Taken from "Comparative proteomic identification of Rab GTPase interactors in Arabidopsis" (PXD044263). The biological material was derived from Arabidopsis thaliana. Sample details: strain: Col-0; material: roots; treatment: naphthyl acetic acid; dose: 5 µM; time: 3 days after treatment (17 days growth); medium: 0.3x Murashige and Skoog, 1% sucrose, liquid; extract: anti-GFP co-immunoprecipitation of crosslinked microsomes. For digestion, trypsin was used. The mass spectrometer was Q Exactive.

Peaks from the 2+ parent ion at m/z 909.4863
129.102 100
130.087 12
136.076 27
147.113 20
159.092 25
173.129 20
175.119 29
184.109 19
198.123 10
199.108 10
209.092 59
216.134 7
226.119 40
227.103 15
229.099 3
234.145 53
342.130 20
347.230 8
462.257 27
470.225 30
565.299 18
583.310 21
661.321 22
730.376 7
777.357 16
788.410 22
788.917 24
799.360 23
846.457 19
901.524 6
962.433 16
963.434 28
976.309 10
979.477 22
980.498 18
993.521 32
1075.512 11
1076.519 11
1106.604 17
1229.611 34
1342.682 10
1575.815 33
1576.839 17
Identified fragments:
m/z 147.113: y1
m/z 234.145: y2
m/z 347.230: y3
m/z 462.257: y4
m/z 846.457: y8
m/z 993.521: y9
m/z 1106.604: y10
m/z 1575.815: y14
m/z 788.410: y14 2+
m/z 129.102: y1-H2O
m/z 130.087: y1-NH3
m/z 216.134: y2-H2O
m/z 226.119: b2-NH3
m/z 342.130: int PED
m/z 470.225: int KPED
m/z 583.310: int PEDKL
m/z 730.376: int PEDKLF
m/z 788.917: y14 2+ M+1
Peptide: NKPEDKLFGDLVDISK, 0.99
Modified residues: none; Formula: C81H132N20O27; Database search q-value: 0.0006; Neutral mass: 1816.958 Da; Order not fixed by the main ion series: N1-K2, P3-K6, G9-V12